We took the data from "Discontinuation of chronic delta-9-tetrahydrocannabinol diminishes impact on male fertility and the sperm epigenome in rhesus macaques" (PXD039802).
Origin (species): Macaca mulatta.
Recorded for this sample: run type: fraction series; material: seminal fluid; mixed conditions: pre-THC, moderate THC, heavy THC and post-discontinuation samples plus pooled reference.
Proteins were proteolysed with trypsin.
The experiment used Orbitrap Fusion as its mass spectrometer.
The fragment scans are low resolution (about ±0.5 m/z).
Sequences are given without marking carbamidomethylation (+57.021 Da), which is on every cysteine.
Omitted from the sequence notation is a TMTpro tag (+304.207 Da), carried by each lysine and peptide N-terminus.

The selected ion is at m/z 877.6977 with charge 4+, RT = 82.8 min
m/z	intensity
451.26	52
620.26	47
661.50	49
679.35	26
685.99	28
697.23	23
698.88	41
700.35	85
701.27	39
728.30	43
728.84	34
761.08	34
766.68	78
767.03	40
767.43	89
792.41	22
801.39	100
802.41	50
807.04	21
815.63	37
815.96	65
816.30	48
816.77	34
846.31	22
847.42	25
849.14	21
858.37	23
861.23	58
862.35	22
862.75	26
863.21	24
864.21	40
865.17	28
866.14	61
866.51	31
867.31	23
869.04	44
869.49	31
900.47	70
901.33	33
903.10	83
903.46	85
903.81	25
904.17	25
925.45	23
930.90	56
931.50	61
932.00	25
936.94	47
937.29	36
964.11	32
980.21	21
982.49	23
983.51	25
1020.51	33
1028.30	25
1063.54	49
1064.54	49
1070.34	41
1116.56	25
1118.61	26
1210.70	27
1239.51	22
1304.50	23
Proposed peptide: WETSFN(deam)HKGTQEQDFYVTPETVVR
Estimated probability: 0.65
Not ruled out: WETSFNHKGTQ(deam)EQDFYVTPETVVR, probability 0.05; anything else, probability 0.30
The peaks do not settle the modification site.
Measured neutral mass: 3506.762 Da
Identified fragments for the leading candidate: 801.39 [y7]; 700.35 [y6]; 900.47 [y8]; 815.96 [b15^3+]; 802.41 [y7 M+1]; 1063.54 [y9]; 620.26 [b2]; 701.27 [y6 M+1]; 901.33 [y8 M+1]; 685.99 [b12^3+]; 1210.70 [y10]; 1028.30 [b12^2+]; 1304.50 [b16^2+]; 849.14 [b9^2+]